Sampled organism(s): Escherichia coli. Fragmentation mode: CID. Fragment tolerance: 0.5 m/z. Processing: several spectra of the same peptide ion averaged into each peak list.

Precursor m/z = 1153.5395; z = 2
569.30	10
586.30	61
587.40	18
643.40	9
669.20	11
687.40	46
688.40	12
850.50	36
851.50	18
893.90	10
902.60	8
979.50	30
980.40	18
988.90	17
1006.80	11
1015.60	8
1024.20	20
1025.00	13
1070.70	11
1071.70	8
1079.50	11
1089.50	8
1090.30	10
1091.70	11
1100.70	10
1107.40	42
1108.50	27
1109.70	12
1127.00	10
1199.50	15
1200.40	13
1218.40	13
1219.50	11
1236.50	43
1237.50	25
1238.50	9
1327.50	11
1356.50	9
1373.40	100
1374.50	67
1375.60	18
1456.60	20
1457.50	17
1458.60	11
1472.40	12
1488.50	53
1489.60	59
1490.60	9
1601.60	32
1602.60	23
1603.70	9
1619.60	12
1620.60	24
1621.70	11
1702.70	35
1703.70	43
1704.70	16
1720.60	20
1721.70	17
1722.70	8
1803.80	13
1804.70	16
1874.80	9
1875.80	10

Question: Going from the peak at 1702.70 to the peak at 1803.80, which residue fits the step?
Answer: gap=101.10; residue=threonine (T); residue mass=101.05

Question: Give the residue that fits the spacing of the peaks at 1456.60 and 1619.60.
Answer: Observed difference: 163.00. Matching residue: tyrosine (Y). Residue mass: 163.06.

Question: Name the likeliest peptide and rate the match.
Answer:
1. MQATATTLDHEQEYTPINSR | 0.99

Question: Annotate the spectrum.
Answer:
586.30,y5
850.50,y7
979.50,y8
1107.40,y9
1236.50,y10
1373.40,y11
1488.50,y12
1601.60,y13
1702.70,y14
1803.80,y15
902.60,y15^2+
1874.80,y16
1024.20,y18^2+
1199.50,b11
1327.50,b12
1456.60,b13
1619.60,b14
1720.60,b15
569.30,y5-NH3
669.20,y6-H2O
1089.50,y9-H2O
1218.40,y10-H2O
1356.50,y11-NH3
1703.70,b15-NH3
687.40,y6 or y11^2+
587.40,y5 M+1
851.50,y7 M+1
980.40,y8 M+1
1108.50,y9 M+1
1200.40,b11 M+1
1219.50,y10-H2O M+1
1237.50,y10 M+1
1374.50,y11 M+1
1457.50,b13 M+1
1489.60,y12 M+1
1704.70,b15-NH3 M+1
1721.70,b15 M+1
1804.70,y15 M+1
1875.80,y16 M+1

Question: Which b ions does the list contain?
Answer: b11, b12, b13, b14 and b15.

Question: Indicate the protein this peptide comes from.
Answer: Inner membrane metabolite transport protein YhjE (yhjE, P37643), residues 1 to 20.

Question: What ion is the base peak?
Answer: m/z 1373.40, ion y11, the last 11 residues (HEQEYTPINSR), charge 1+.

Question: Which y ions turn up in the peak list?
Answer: y5, y7, y8, y9, y10, y11, y12, y13, y14, y15, y16 and y18.